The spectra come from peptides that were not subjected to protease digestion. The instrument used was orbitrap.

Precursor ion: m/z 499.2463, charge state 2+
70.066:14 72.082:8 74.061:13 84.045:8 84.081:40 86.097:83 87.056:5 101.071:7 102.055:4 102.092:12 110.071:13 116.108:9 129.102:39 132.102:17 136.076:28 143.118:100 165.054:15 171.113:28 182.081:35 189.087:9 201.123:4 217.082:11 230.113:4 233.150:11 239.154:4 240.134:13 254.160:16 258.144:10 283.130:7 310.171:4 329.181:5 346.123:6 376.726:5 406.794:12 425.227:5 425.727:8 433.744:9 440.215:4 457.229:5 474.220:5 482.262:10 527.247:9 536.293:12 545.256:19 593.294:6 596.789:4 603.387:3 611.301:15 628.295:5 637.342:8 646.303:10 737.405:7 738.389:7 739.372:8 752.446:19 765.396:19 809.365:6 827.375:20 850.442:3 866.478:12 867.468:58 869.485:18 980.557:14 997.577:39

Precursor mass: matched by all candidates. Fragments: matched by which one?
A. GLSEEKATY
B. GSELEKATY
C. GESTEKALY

Final answer: A, GLSEEKATY.

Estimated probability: 99%
Fragment annotation: 74.061 immonium T | 84.045 immonium E-H2O | 84.081 immonium K-NH3 | 86.097 immonium L/I | 102.055 immonium E | 136.076 immonium Y | 143.118 a2 | 171.113 b2 | 182.081 y1 | 240.134 b3-H2O | 258.144 b3 | 283.130 y2 | 329.181 int EKA | 346.123 int SEE | 474.220 int SEEK | 482.262 y4 | 593.294 y5-H2O | 611.301 y5 | 809.365 y7-H2O | 827.375 y7